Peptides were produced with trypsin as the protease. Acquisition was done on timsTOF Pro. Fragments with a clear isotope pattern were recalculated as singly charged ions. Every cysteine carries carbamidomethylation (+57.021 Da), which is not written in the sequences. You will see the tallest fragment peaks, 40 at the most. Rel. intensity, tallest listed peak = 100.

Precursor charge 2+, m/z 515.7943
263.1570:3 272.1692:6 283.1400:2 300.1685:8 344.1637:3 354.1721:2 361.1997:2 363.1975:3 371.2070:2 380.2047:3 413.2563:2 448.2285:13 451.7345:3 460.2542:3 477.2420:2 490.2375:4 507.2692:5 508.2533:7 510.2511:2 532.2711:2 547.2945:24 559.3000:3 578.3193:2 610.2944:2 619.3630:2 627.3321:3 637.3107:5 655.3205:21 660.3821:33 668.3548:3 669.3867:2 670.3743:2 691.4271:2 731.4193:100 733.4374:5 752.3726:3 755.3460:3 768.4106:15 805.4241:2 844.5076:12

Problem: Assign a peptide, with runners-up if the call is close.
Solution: WLAIVSWR
Assignment confidence: confident, 99%

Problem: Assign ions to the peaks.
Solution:
300.1685	b2
361.1997	y2
371.2070	b3
448.2285	y3
547.2945	y4
660.3821	y5
731.4193	y6
844.5076	y7

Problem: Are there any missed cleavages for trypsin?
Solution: No, none.

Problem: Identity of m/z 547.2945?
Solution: The identity of the m/z 547.2945 peak is y4: the last 4 residues (VSWR), charge 1+.

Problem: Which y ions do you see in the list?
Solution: y2, y3, y4, y5, y6 and y7.